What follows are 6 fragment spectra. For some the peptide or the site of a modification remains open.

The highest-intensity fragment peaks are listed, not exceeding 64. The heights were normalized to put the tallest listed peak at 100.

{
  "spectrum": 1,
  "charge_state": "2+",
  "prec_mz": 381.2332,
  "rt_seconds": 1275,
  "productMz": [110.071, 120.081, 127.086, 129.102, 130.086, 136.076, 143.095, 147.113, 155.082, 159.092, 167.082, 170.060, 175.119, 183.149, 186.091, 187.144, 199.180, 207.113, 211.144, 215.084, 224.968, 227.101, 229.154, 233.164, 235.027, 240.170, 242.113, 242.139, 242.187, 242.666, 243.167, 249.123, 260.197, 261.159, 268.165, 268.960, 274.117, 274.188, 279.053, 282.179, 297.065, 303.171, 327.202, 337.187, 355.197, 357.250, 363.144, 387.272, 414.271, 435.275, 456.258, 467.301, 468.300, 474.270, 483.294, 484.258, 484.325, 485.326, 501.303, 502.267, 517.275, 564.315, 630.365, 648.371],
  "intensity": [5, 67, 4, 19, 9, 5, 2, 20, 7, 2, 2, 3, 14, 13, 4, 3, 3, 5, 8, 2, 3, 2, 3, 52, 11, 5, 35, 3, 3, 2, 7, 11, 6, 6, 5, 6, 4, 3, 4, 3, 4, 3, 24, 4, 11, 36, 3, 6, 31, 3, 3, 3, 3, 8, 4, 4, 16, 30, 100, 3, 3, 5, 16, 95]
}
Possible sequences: {"IFSGPLK": "fairly confident, 90%"}
Mods: none | Chemical formula: C37H60N8O9 | Error: +4.6 ppm | Bond coverage: 6 of 6 | Protein's organism: Homo sapiens | Order not shown by the fragments: none
What each peak is: Imm-F at 120.081 | internal GP-CO at 127.086 | y1-H2O+ at 129.102 | y1-NH3+ at 130.086 | y1+ at 147.113 | internal GP at 155.082 | internal PL-CO at 183.149 | internal PL at 211.144 | a2+ at 233.164 | internal SGP at 242.113 | y2-H2O+ at 242.187 | y2-NH3+ at 243.167 | y2+ at 260.197 | b2+ at 261.159 | internal GPL at 268.165 | internal SGPL at 355.197 | y3+ at 357.250 | y4+ at 414.271 | a5+ at 474.270 | y5-H2O+ at 483.294 | b5-H2O+ at 484.258 | y5+ at 501.303 | b5+ at 502.267 | y6-H2O+ at 630.365 | y6+ at 648.371

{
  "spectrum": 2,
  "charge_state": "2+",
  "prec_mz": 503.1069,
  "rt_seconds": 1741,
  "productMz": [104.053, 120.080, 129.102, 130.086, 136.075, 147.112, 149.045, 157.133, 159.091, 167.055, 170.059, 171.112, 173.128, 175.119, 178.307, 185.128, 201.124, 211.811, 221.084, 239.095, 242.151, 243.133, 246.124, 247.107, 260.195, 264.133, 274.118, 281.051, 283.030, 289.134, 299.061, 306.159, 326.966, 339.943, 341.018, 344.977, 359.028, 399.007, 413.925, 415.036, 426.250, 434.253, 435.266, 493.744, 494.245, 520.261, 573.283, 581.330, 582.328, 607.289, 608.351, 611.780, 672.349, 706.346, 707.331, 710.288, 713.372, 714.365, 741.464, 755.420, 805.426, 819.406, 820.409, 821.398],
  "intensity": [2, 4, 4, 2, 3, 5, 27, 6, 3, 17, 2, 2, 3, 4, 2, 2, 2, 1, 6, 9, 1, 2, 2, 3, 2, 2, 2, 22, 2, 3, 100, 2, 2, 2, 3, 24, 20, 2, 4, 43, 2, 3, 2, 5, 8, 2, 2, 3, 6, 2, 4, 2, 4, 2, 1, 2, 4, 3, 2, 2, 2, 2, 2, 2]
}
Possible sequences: not identified

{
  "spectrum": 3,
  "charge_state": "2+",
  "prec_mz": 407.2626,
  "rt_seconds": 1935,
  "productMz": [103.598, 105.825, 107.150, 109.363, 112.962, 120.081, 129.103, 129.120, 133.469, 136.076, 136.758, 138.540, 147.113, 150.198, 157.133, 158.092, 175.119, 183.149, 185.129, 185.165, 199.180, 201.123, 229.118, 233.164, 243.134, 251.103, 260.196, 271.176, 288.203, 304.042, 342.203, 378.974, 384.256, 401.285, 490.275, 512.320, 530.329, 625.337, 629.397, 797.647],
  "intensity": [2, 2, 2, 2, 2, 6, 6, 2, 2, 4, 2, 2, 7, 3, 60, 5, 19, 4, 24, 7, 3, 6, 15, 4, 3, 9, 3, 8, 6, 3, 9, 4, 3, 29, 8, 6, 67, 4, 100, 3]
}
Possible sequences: {"ALVELLR": "fairly confident, 90%"}
Mods: none | Chemical formula: C37H68N10O10 | Error: -1.6 ppm | Bond coverage: 5 of 6 | Protein's organism: Homo sapiens | Order not shown by the fragments: A1-L2
What each peak is: a2+ at 157.133 | y1-NH3+ at 158.092 | y1+ at 175.119 | b2+ at 185.129 | internal VE-CO at 201.123 | internal VE at 229.118 | internal EL at 243.134 | y2-NH3+ at 271.176 | y2+ at 288.203 | internal LVE at 342.203 | y3-NH3+ at 384.256 | y3+ at 401.285 | y4-H2O+ at 512.320 | y4+ at 530.329 | y5+ at 629.397

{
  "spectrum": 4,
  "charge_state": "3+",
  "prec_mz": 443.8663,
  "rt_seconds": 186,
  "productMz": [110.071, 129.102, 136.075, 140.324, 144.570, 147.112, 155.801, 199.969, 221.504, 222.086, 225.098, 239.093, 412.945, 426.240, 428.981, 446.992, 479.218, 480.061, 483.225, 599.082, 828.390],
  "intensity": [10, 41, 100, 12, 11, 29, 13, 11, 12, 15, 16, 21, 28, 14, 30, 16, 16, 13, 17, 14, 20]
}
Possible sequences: none found

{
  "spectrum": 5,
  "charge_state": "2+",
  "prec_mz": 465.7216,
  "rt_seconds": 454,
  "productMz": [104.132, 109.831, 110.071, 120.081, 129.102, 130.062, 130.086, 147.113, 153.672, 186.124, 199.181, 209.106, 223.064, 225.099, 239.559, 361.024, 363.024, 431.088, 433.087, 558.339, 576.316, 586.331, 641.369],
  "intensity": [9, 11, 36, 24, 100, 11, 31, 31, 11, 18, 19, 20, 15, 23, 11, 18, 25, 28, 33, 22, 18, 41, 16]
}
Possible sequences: not identified

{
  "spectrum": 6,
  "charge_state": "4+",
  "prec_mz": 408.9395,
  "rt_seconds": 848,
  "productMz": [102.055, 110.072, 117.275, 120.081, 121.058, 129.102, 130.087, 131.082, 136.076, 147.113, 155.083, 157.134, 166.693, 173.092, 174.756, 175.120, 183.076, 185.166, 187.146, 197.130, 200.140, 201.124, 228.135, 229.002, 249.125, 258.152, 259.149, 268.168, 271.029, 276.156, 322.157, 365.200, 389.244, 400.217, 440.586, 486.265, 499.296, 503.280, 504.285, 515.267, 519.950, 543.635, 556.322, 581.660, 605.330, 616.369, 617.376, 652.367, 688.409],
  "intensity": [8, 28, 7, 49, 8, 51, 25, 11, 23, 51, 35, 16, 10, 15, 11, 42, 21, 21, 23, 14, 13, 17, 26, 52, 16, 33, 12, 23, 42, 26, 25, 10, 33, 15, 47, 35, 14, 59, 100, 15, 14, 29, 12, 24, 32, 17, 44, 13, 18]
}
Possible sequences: unassigned

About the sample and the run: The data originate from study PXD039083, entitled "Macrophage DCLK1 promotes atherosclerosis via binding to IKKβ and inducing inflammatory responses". Derived from Homo sapiens. The study asks how macrophage DCLK1 promotes atherosclerosis. Proteins binding DCLK1 were identified by anti-Flag co-immunoprecipitation from 293T cells transfected with Flag-DCLK1, with IgG as negative control, followed by LC-MS/MS. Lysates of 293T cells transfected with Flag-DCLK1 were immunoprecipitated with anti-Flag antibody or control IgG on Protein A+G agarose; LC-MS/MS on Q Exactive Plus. The sample: strain: HEK293T; material: cell lysate immunoprecipitate; genotype: Flag-DCLK1 overexpression; extract: co-immunoprecipitation. Cleaved with trypsin. Measured on Q Exactive Plus (HCD).